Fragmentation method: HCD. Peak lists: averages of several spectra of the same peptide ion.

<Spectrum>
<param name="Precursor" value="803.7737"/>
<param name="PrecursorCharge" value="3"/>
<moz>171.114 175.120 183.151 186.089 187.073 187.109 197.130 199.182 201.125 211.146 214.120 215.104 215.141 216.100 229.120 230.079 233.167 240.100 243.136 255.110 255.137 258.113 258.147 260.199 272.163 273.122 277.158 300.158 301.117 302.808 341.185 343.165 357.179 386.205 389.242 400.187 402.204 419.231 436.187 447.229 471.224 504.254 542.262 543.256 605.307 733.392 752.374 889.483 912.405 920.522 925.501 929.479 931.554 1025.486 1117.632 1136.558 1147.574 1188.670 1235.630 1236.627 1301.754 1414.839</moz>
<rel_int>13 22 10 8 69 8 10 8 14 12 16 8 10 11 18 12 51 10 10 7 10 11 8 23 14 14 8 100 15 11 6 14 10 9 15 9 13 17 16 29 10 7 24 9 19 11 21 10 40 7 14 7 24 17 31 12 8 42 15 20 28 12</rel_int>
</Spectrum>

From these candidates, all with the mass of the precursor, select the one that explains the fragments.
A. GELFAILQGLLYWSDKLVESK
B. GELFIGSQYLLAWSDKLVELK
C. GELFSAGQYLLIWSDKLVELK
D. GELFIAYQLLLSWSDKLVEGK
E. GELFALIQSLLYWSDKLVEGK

Best fit: B
How many b and y ions match? 4 for A, 10 for B, 8 for C, 4 for D and 3 for E.

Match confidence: 99%
Fragment ions: 300.158 [b(3)+], 187.073 [b(2)+], 1188.670 [y(10)+], 1117.632 [y(9)+], 447.229 [b(4)+], 1301.754 [y(11)+], 931.554 [y(8)+], 260.199 [y(2)+], 419.231 [a(4)+], 436.187 [internal GSQY], 389.242 [y(3)+], 273.122 [internal GSQ], 272.163 [a(3)+], 1414.839 [y(12)+], 386.205 [internal IGSQ], 258.147 [internal IGS], 255.110 [internal GSQ-H2O]